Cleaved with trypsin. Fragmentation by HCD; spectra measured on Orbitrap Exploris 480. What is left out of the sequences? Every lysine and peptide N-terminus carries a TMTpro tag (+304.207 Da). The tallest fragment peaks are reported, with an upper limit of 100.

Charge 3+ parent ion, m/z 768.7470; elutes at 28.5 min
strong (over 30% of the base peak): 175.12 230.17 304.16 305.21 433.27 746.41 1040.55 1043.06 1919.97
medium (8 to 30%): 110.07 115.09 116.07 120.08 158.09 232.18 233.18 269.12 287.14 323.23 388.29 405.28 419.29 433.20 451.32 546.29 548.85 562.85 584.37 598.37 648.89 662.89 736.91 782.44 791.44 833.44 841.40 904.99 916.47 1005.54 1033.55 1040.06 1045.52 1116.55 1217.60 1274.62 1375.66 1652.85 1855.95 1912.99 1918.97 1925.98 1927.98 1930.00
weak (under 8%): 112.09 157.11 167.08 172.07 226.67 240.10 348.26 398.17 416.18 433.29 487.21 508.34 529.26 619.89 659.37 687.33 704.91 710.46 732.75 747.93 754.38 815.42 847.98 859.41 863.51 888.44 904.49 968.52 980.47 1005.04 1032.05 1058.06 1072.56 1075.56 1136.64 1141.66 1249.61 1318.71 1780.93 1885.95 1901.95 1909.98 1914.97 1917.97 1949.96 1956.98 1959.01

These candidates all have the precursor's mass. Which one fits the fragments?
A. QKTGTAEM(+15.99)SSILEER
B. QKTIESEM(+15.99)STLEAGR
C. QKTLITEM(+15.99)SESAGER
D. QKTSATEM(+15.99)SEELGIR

A
Matching b and y ions: 13 for A, 3 for B, 4 for C and 4 for D.

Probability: 99%
Assigned peaks:
175.12,y1
304.16,y2
305.21,whole tag
746.41,y6
433.27,b1
916.47,y8-CH4SO
1274.62,y12-CH4SO
598.37,b6^2+
662.89,b7^2+
833.44,y7
1116.55,y10-CH4SO
405.28,a1
1375.66,y13-CH4SO
562.85,b5^2+
158.09,y1-NH3
546.29,y4
1045.52,y9-CH4SO
433.20,y3
287.14,y2-NH3
1217.60,y11-CH4SO
815.42,y7-H2O
659.37,y5
112.09,immonium R-NH3
416.18,y3-NH3
433.29,b2^2+
529.26,y4-NH3
980.47,y8
157.11,y1-H2O